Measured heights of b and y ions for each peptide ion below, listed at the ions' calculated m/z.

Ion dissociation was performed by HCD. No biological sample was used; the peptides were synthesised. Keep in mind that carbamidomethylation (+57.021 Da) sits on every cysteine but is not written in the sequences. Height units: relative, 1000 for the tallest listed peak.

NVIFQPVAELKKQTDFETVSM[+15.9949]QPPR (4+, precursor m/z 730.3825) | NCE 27
BEGIN PEAKS
- 175.119	28 (y1)
- 185.116	28 (y3++)
- 214.119	681 (b2)
- 272.172	28 (y2)
- 327.203	250 (b3)
- 366.179	56 (y6++)
- 369.224	222 (y3)
- 415.713	14 (y7++)
- 466.237	14 (y8++)
- 497.283	97 (y4)
- 602.330	14 (b5)
- 644.318	83 (y5)
- 730.060	83 (b19+++)
- 731.350	486 (y6)
- 773.067	347 (y20+++)
- 815.753	97 (y21+++)
- 830.419	97 (y7)
- 840.406	28 (y14++)
- 864.776	417 (y22+++)
- 902.470	1000 (y23+++)
- 904.454	42 (y15++)
- 930.007	14 (b16++)
- 931.467	139 (y8)
- 994.528	14 (b17++)
- 1025.517	28 (y17++)
- 1060.509	42 (y9)
- 1061.036	69 (y18++)
- 1110.570	28 (y19++)
- 1111.615	14 (b10)
- 1159.096	528 (y20++)
- 1207.578	56 (y10)
- 1223.126	28 (y21++)
- 1322.604	14 (y11)
END PEAKS

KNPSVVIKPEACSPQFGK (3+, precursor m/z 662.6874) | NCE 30
BEGIN PEAKS
- 147.113	131 (y1)
- 204.134	180 (y2)
- 240.134	16 (y4++)
- 243.145	213 (b2)
- 351.203	131 (y3)
- 526.298	33 (b5)
- 560.758	361 (y10++)
- 576.314	164 (y5)
- 624.806	148 (y11++)
- 681.348	33 (y12++)
- 730.882	33 (y13++)
- 738.451	180 (b7)
- 780.416	115 (y14++)
- 818.430	16 (b15++)
- 823.377	98 (y7)
- 823.932	164 (y15++)
- 866.546	33 (b8)
- 872.459	1000 (y16++)
- 894.414	148 (y8)
- 929.480	213 (y17++)
- 1023.456	49 (y9)
- 1120.509	705 (y10)
- 1248.604	164 (y11)
- 1361.688	66 (y12)
END PEAKS

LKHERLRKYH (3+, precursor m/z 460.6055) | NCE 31
BEGIN PEAKS
- 156.077	150 (y1)
- 242.186	70 (b2)
- 319.140	10 (y2)
- 436.764	70 (y6++)
- 467.291	20 (b7++)
- 501.286	310 (y7++)
- 508.288	20 (b4)
- 531.338	70 (b8++)
- 569.815	1000 (y8++)
- 612.870	120 (b9++)
- 633.863	420 (y9++)
END PEAKS

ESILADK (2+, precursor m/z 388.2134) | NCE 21
BEGIN PEAKS
- 147.113	80 (y1)
- 217.082	30 (b2)
- 223.634	20 (y4++)
- 262.140	240 (y2)
- 280.176	110 (y5++)
- 323.692	10 (y6++)
- 330.166	10 (b3)
- 333.177	1000 (y3)
- 446.261	670 (y4)
- 559.345	150 (y5)
- 646.377	50 (y6)
END PEAKS